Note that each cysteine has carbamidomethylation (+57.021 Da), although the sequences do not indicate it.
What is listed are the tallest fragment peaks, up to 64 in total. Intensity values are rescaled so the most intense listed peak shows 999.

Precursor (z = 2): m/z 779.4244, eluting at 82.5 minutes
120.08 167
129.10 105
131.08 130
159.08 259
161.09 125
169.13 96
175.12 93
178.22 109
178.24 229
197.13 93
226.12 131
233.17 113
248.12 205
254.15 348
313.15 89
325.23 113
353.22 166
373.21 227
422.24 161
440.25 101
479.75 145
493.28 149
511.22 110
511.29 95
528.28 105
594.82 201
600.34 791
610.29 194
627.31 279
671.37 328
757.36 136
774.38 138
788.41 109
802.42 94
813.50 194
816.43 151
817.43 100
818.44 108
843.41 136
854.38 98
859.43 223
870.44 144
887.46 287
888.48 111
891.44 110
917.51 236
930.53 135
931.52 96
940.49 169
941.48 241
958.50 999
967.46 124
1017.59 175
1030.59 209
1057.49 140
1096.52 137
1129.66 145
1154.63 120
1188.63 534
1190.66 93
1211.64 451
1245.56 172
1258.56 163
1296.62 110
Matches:
* VGAADNVFLAPVGVSAA (0.90)
Modified residues: none
Theoretical neutral mass: 1556.8199 Da
Error: +9.2 ppm
Explained intensity: 52%
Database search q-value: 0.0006
Precursor neutral mass: 1556.834 Da
Assigned peaks: y2 at 161.09; y3 at 248.12; y7 at 600.34; y8 at 671.37; y10 at 931.52; y11 at 1030.59; b7 at 627.31; b8 at 774.38; b9 at 887.46; b10 at 958.50; b13 at 1211.64; b6-NH3 at 511.22; b7-NH3 at 610.29; b9-NH3 at 870.44; b10-H2O at 940.49; b10-NH3 at 941.48; a2 at 129.10; int SA-CO at 131.08; int SA at 159.08; int PV-CO at 169.13; int PV at 197.13; int PVG at 254.15; int PVGV at 353.22; int PVGVS at 440.25; imm. F at 120.08

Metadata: Cleaved with trypsin. Instrument and fragmentation method: Orbitrap Fusion Lumos, HCD.